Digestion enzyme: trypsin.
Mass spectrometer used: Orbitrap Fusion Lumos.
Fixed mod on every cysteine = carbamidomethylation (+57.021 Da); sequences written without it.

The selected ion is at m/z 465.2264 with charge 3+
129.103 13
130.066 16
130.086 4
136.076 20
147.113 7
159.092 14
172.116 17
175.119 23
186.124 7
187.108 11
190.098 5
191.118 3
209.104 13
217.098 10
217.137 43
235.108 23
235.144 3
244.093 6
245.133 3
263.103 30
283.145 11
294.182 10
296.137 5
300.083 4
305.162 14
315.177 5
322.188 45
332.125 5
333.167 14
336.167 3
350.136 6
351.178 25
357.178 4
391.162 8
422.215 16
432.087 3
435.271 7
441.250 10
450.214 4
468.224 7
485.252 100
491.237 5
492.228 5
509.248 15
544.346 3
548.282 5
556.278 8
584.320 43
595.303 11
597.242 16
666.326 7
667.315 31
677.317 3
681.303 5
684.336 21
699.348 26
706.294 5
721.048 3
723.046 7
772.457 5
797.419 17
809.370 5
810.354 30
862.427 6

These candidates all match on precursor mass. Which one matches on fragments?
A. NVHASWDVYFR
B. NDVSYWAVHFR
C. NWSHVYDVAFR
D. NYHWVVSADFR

A. How many b and y ions match? 9 for A, 3 for B, 2 for C and 2 for D.

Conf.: 0.99
Assigned peaks: immonium Y at 136.076, immonium W at 159.092, y1 at 175.119, a2 at 186.124, HA internal at 209.104, HAS internal at 296.137, y2-NH3 at 305.162, y2 at 322.188, b3-H2O at 333.167, b3 at 351.178, b4 at 422.215, y3-NH3 at 468.224, y3 at 485.252, b5-H2O at 491.237, b5 at 509.248, y4 at 584.320, b6-H2O at 677.317, y5 at 699.348, b7 at 810.354
Apparently also in the isolation window: MIQDFFK (2+), giving y1 at 147.113, b2 at 245.133, y2 at 294.182, y3 at 441.250, y4 at 556.278, y5 at 684.336, y6 at 797.419